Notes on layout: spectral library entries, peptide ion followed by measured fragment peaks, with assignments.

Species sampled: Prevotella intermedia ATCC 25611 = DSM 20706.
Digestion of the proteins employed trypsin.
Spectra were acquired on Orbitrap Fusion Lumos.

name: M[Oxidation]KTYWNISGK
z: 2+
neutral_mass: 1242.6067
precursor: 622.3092
mzs: [86.096, 101.070, 110.071, 129.102, 130.086, 136.075, 143.117, 147.112, 148.897, 148.904, 148.911, 148.928, 148.936, 148.943, 148.950, 148.958, 171.112, 175.118, 184.108, 186.123, 187.144, 201.122, 204.134, 212.139, 215.139, 227.138, 249.159, 251.150, 254.150, 260.196, 265.158, 272.160, 273.133, 276.137, 277.117, 291.166, 301.129, 322.187, 328.397, 374.251, 377.186, 389.180, 404.250, 406.194, 436.908, 472.741, 475.298, 475.764, 477.228, 484.269, 518.292, 548.791, 550.285, 565.239, 570.264, 581.306, 582.301, 587.286, 590.310, 610.630, 613.304, 614.330, 640.294, 678.323, 679.336, 695.306, 704.372, 709.350, 730.355, 730.851, 739.359, 741.421, 741.883, 759.336, 777.353, 796.396, 810.410, 840.373, 846.427, 860.390, 867.433, 870.467, 890.434, 920.521, 922.448, 938.459, 939.459, 950.467, 955.456, 967.537, 968.482, 984.466, 990.496, 1003.512, 1010.538, 1034.537, 1052.530, 1057.271, 1096.541, 1116.599]
intensities: [52, 5, 31, 88, 17, 30, 100, 38, 7, 6, 18, 37, 20, 10, 5, 6, 37, 21, 16, 12, 31, 5, 25, 38, 14, 7, 7, 8, 14, 10, 16, 14, 6, 32, 7, 57, 12, 5, 5, 8, 13, 6, 19, 7, 6, 13, 11, 6, 10, 6, 20, 10, 6, 6, 6, 8, 7, 6, 14, 6, 14, 8, 29, 6, 9, 7, 28, 6, 7, 8, 6, 10, 7, 6, 27, 6, 8, 16, 11, 9, 34, 7, 24, 11, 8, 8, 9, 6, 6, 7, 60, 8, 5, 9, 6, 6, 7, 5, 10, 6]
assignment: ["imm(L/I)", null, null, "y(1)-H2O+", "y(1)-NH3+", "imm(Y)", null, "y(1)+", null, null, null, null, null, null, null, null, null, null, null, "y(2)-H2O+", null, null, "y(2)+", "b(2)-CH4SO+", null, null, null, null, null, null, null, null, null, "b(2)+", null, "y(3)+", null, null, null, null, "b(3)+", null, "y(4)+", null, null, null, null, null, "b(7)++", null, "y(5)+", "y(9)++", null, "int. TYWN", null, null, null, null, "p-CH4SO++", null, "p-H2O++", null, null, null, null, null, "y(6)+", null, null, null, null, null, null, null, null, null, null, "b(6)+", null, null, "y(7)+", null, null, null, null, null, null, "y(8)-H2O+", null, null, "y(8)+", null, null, null, null, null, null, null, null, null]
Confidence: confident

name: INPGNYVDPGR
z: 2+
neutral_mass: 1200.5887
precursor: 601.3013
mzs: [86.096, 104.052, 110.071, 116.070, 120.080, 129.102, 130.086, 136.075, 141.102, 147.113, 148.903, 148.910, 148.926, 148.934, 148.942, 148.950, 155.081, 175.119, 183.113, 185.165, 187.071, 199.180, 200.139, 204.134, 210.025, 211.107, 213.160, 227.175, 228.134, 231.097, 234.124, 251.121, 262.119, 269.124, 272.172, 284.197, 304.096, 312.167, 329.193, 363.188, 367.197, 404.193, 415.162, 430.173, 432.188, 444.220, 445.719, 450.712, 454.230, 459.141, 464.236, 479.226, 487.738, 488.240, 497.120, 531.258, 543.290, 546.172, 547.217, 577.320, 603.305, 629.258, 643.225, 645.223, 646.283, 660.352, 682.316, 686.418, 700.376, 706.353, 714.263, 753.352, 761.407, 765.371, 771.283, 792.409, 799.410, 820.396, 828.305, 833.487, 860.384, 877.416, 883.396, 889.386, 900.423, 921.448, 947.533, 960.461, 961.450, 973.485, 974.471, 975.371, 976.464, 978.473, 1072.386, 1089.414, 1089.546, 1091.559, 1099.482, 1100.487]
intensities: [54, 19, 3, 4, 12, 20, 3, 3, 3, 7, 3, 6, 13, 7, 3, 2, 8, 6, 14, 7, 2, 57, 8, 5, 4, 17, 3, 10, 35, 3, 6, 2, 4, 14, 5, 2, 9, 3, 100, 7, 5, 7, 2, 3, 6, 10, 3, 2, 3, 5, 8, 6, 27, 30, 2, 2, 14, 2, 2, 5, 3, 4, 33, 6, 14, 2, 12, 4, 3, 10, 3, 19, 2, 11, 9, 6, 2, 8, 24, 3, 3, 14, 3, 2, 19, 2, 3, 2, 2, 4, 34, 20, 24, 59, 2, 5, 3, 5, 3, 4]
assignment: ["imm(L/I)", null, null, null, null, null, null, "imm(Y)", null, null, null, null, null, null, null, null, null, "y(1)+", null, null, null, null, "a(2)+", null, null, "b(2)-NH3+", null, null, "b(2)+", null, null, null, null, "int. NPG", null, null, null, "y(3)-NH3+", "y(3)+", null, null, null, null, null, "int. PGNY", "y(4)+", null, null, null, null, null, "b(5)-NH3+", "y(9)++", "y(9)++ 13C", null, "int. PGNYV", "y(5)+", null, null, null, null, null, null, null, "int. PGNYVD", null, null, null, null, "y(6)+", null, null, null, null, null, null, null, "y(7)+", null, null, "y(8)-NH3+", "y(8)+", null, null, null, null, null, null, null, null, "y(9)+", null, null, null, null, null, null, null, null, null]
Confidence: confident